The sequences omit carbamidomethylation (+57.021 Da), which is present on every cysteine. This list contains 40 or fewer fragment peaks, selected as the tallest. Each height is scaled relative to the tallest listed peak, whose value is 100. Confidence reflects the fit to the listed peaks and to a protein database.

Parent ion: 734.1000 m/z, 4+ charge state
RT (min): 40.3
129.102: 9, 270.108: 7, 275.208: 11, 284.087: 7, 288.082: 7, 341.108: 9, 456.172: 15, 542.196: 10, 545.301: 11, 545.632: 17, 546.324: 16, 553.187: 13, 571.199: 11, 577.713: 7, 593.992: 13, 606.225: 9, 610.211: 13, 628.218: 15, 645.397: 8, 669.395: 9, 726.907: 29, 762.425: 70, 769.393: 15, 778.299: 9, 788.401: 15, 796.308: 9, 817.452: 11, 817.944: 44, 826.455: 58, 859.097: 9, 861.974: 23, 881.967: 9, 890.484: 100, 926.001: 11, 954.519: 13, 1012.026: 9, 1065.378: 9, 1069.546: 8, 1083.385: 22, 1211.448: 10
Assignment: EGDGPDGPADDGAGAQADLEHSLLVAAEKK
Estimated probability: 99%
PTMs: none | Calculated mass: 2932.3686 Da | Mass error: +0.8 ppm | Share of listed intensity explained: 92% | Observed mass: 2932.371 Da
Peak identities: y17++ 890.484; y14++ 762.425; y15++ 826.455; y15-NH3++ 817.944; y13++ 726.907; y16++ 861.974; b12 1083.385; y5 546.324; y23+++ 769.393; y24+++ 788.401; b7 628.218; b5 456.172; y19++ 954.519; b6-H2O 553.187; b7-H2O 610.211; y17+++ 593.992; y18++ 926.001; y15-H2O++ 817.452; b6 571.199; y2 275.208; b14 1211.448; y1-H2O 129.102; b9 796.308; b4-H2O 341.108; b12-H2O 1065.378; y12++ 669.395; b9-H2O 778.299; y17-NH3++ 881.967; y26+++ 859.097; y20++ 1012.026; y6 645.397; y21++ 1069.546; int DGP 270.108; int DDG 288.082; b3-H2O 284.087

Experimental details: Sample details: run type: standard. Fragment ions were generated by HCD. Origin: chemical peptide synthesis.